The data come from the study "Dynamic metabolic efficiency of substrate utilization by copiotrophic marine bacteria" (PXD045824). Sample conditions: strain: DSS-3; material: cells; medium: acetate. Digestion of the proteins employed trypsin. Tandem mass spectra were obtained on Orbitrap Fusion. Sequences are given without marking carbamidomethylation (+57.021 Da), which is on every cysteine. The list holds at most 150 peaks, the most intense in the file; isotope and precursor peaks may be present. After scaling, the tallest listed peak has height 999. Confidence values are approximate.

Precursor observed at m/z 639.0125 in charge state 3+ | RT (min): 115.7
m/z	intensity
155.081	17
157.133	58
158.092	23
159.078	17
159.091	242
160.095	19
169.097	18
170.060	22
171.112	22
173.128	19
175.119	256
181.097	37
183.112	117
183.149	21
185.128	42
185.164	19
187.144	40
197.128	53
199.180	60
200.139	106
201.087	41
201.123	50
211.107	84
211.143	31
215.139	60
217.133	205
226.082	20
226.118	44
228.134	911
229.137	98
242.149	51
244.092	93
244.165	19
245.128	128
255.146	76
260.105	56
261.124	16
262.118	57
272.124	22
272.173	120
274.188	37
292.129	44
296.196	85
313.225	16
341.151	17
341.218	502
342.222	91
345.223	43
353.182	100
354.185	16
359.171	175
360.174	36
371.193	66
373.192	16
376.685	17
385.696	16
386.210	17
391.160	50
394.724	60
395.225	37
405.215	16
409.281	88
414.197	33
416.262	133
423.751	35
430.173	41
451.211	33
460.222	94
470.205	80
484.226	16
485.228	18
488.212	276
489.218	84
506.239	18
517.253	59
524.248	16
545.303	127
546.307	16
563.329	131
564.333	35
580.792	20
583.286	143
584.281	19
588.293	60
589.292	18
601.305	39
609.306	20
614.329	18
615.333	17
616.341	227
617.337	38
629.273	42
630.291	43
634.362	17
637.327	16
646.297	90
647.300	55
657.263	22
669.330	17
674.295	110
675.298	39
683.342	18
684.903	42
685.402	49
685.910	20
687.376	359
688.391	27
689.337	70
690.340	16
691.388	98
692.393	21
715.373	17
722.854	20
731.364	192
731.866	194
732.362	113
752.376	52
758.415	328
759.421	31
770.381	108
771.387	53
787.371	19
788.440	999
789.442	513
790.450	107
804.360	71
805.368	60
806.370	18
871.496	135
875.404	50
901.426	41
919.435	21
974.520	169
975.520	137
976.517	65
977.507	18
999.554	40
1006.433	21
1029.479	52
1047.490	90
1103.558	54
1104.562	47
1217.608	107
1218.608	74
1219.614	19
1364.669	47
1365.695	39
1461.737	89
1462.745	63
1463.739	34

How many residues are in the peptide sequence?
The peptide is 16 residues long.

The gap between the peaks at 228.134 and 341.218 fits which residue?
Gap of 113.084 observed, consistent with residue mass 113.084 for leucine or isoleucine (L/I).

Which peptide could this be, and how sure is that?
1. INLIPFNEWPGAPYKR (99%)

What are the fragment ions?
- 175.12: y1
- 563.33: y4
- 634.36: y5
- 691.39: y6
- 788.44: y7
- 394.72: y7++
- 974.52: y8
- 1103.56: y9
- 1217.61: y10
- 609.31: y10++
- 1364.67: y11
- 1461.74: y12
- 731.36: y12++
- 228.13: b2
- 341.22: b3
- 158.09: y1-NH3
- 386.21: y7-NH3++
- 722.85: y12-NH3++
- 211.11: b2-NH3
- 200.14: a2
- 313.23: a3
- 155.08: PG internal
- 169.10: AP internal
- 183.15: IP-CO internal
- 211.14: IP internal
- 217.13: PF-CO internal
- 226.08: NE-H2O internal
- 226.12: PGA internal
- 244.09: NE internal
- 245.13: PF internal
- 261.12: PY internal
- 262.12: FN internal
- 359.17: PFN internal
- 391.16: FNE internal
- 430.17: NEW internal
- 470.21: EWPG internal
- 488.21: PFNE internal
- 614.33: PGAPYK internal
- 674.30: PFNEW internal
- 159.09: Imm-W
- 160.10: Imm-W iso1
- 229.14: b2 iso1
- 342.22: b3 iso1
- 360.17: PFN internal iso1
- 395.23: y7++ iso1
- 489.22: PFNE internal iso1
- 564.33: y4 iso1
- 675.30: PFNEW internal iso1
- 692.39: y6 iso1
- 731.87: y12++ iso1
- 732.36: y12++ iso2
- 789.44: y7 iso1
- 790.45: y7 iso2
- 975.52: y8 iso1
- 976.52: y8 iso2
- 1104.56: y9 iso1
- 1218.61: y10 iso1
- 1219.61: y10 iso2
- 1462.75: y12 iso1
- 1463.74: y12 iso2

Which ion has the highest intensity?
Peak m/z 788.440 -> y7: the last 7 residues (PGAPYKR), charge 1+.

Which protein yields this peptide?
Dual-specificity RNA methyltransferase RlmN (rlmN, Q5LN66, Ruegeria pomeroyi), residues 321 to 336.

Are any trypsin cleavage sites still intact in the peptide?
Total missed: 1 (after K15).

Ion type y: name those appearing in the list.
y1, y4, y5, y6, y7, y8, y9, y10, y11 and y12.